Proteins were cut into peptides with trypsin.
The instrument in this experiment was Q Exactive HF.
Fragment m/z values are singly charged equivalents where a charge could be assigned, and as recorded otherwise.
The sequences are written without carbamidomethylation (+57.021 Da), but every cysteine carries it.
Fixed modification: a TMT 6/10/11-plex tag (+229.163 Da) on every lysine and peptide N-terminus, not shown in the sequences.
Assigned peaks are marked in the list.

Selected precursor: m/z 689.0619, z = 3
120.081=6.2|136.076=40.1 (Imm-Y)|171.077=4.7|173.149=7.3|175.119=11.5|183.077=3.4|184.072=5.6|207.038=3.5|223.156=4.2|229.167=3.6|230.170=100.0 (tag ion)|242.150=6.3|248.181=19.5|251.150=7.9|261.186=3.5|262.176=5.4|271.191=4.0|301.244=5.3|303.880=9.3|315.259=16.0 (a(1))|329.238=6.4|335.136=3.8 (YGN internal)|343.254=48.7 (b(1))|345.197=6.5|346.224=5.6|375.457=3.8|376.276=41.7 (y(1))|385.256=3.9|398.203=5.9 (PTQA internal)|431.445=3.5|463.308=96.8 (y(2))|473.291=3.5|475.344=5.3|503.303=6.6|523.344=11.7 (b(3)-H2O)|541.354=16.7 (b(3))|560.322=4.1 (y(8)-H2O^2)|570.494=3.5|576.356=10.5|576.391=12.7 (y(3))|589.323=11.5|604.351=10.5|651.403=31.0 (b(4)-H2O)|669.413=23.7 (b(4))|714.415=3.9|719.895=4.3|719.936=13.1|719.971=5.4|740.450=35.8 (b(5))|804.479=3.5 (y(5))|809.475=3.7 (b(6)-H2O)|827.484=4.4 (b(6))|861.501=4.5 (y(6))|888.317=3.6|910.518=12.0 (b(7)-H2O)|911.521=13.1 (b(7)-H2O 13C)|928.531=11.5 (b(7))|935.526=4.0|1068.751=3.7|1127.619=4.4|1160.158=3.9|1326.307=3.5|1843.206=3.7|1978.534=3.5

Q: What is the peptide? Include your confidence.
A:
  LPTQASTLYGNNISK (prob. 99%)